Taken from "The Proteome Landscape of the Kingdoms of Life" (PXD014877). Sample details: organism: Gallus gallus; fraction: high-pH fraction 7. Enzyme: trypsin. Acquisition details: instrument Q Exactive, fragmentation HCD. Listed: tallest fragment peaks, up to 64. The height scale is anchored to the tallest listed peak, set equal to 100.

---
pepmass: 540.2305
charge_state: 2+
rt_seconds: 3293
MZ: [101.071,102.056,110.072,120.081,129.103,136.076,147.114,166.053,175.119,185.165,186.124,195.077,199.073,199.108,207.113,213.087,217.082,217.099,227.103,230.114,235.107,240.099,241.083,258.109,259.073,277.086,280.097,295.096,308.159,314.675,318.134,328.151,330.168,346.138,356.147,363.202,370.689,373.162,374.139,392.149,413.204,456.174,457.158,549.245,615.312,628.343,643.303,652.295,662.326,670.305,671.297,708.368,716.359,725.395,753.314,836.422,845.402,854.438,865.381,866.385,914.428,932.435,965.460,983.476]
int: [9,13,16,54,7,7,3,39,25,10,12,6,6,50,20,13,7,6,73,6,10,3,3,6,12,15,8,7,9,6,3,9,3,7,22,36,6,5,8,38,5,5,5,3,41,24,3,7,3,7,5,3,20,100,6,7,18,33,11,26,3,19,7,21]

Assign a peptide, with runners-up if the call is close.
* QETDLTPEM(+15.99) (confidence 99%)

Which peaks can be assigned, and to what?
101.071 is a1 | 102.056 is imm(E) | 166.053 is y1 | 230.114 is a2 | 240.099 is b2-H2O | 241.083 is b2-NH3 | 258.109 is b2 | 277.086 is y2-H2O | 295.096 is y2 | 328.151 is y3-CH4SO | 374.139 is y3-H2O | 392.149 is y3 | 456.174 is b4-H2O | 457.158 is b4-NH3 | 670.305 is b6-H2O

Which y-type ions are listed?
y1, y2 and y3.

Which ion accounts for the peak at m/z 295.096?
Ion: y2. m/z: 295.096. Corresponds to the last 2 residues (EM), charge 1+.

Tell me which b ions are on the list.
b2.